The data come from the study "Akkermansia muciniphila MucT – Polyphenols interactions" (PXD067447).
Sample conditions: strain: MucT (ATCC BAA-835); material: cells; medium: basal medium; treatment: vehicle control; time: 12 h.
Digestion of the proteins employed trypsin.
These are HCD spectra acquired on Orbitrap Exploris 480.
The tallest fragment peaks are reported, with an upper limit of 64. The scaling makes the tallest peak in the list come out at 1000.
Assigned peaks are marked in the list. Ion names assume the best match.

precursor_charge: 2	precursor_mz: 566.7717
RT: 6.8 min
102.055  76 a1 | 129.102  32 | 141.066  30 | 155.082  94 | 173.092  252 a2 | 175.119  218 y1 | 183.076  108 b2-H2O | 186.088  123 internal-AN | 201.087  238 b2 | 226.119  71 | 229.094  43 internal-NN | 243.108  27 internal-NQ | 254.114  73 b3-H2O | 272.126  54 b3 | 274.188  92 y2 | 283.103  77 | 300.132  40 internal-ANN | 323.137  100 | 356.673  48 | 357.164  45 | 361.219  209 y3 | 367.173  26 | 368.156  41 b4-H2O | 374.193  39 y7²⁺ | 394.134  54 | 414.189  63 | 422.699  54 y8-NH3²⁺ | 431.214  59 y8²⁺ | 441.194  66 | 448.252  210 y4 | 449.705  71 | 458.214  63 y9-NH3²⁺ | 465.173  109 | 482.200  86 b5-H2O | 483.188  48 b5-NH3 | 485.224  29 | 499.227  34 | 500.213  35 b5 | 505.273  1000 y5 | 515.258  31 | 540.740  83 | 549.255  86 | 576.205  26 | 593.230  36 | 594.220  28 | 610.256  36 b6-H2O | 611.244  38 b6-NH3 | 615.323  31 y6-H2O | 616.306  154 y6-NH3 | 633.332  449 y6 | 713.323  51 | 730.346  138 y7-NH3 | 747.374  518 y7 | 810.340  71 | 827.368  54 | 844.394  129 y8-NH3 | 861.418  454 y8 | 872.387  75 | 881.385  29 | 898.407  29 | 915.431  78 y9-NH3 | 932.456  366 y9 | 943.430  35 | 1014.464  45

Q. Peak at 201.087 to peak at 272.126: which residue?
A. Here the gap is 71.039, a match for alanine (A) with its residue mass of 71.037.

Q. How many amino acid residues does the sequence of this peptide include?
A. Number of residues: 11.

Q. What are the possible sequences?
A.
1. EAANNQGSSVR [99%]

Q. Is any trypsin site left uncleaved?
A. No missed cleavages.

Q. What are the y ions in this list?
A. y1, y2, y3, y4, y5, y6, y7, y8 and y9.